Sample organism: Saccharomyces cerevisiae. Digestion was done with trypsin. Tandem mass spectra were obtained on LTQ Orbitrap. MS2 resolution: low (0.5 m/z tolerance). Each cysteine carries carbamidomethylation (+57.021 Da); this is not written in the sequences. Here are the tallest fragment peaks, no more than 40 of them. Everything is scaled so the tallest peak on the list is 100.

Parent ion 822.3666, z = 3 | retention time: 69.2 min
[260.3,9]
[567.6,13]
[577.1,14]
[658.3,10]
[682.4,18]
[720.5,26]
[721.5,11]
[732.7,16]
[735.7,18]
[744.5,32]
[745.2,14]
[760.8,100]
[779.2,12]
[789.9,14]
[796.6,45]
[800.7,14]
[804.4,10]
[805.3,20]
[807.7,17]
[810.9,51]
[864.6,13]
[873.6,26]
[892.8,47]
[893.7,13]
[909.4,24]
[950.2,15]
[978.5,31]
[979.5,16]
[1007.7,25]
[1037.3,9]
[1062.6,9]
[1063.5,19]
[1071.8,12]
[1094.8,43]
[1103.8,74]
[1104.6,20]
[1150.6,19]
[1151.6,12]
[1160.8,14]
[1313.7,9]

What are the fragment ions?
260.3 = y2, 577.1 = b11(2+), 658.3 = b12(2+), 682.4 = b6, 720.5 = y6, 721.5 = y6 isotope, 735.7 = b14-H2O(2+), 744.5 = b14(2+), 760.8 = y21(3+), 779.2 = y14(2+), 796.6 = b8, 873.6 = b17(2+), 892.8 = y17(2+), 909.4 = b9, 950.2 = y18(2+), 978.5 = y9, 979.5 = y9 isotope, 1007.7 = y19(2+), 1062.6 = y20-H2O(2+), 1071.8 = y20(2+), 1094.8 = b21-H2O(2+), 1103.8 = b21(2+), 1150.6 = y11, 1151.6 = y11 isotope, 1313.7 = y12

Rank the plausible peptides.
ADHQDDGGIKDYGDGSNPTFDIK
Estimated confidence: confident, 99%
Other contenders: nothing close

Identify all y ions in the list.
y2, y6, y9, y11, y12, y14, y17, y18, y19, y20 and y21.

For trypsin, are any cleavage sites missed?
The peptide has 1, after K10.